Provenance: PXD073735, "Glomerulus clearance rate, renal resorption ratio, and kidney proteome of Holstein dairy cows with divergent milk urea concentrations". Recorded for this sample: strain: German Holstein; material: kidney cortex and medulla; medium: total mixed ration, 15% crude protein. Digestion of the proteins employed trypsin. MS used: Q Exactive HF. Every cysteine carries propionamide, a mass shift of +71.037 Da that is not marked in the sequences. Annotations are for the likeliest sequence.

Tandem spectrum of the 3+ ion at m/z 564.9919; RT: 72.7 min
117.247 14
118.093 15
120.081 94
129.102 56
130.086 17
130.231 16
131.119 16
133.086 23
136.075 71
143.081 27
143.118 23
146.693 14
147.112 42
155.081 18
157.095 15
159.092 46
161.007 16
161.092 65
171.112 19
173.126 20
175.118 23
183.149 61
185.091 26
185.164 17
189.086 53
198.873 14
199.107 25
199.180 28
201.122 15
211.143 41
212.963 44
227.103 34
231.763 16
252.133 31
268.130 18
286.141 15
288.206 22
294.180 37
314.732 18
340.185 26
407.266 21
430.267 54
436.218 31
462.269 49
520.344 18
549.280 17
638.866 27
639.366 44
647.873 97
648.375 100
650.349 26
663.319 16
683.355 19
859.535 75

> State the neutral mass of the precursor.
1691.954 Da = 3 × (m/z − 1.00728).

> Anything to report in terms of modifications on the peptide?
None to report.

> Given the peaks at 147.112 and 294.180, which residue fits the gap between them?
gap=147.068; residue=phenylalanine (F); residue mass=147.068

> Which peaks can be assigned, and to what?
{"y1+ +K": 147.11, "y2+ +F": 294.18, "y3+ +I": 407.27, "y4+ +I": 520.34, "y7+ +PEI": 859.54, "y7++": 430.27, "y12++": 647.87, "b2+ +TS": 189.09, "b3+ +P": 286.14, "b7+": 650.35, "y1-H2O+": 129.10, "y1-NH3+": 130.09, "y12-H2O++": 638.87, "y12-NH3++": 639.37, "b3-H2O+": 268.13, "a2+": 161.09, "PPG internal": 252.13, "PEI internal": 340.19, "PPGPS internal": 436.22, "PLPPG internal": 462.27, "Imm-F": 120.08, "y12++ M+1": 648.38}

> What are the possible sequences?
TSPLPPGPSPEIIIFK (prob. 0.99)

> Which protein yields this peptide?
Prostaglandin reductase 1 (PTGR1, F1N2W0), residues 248 to 263.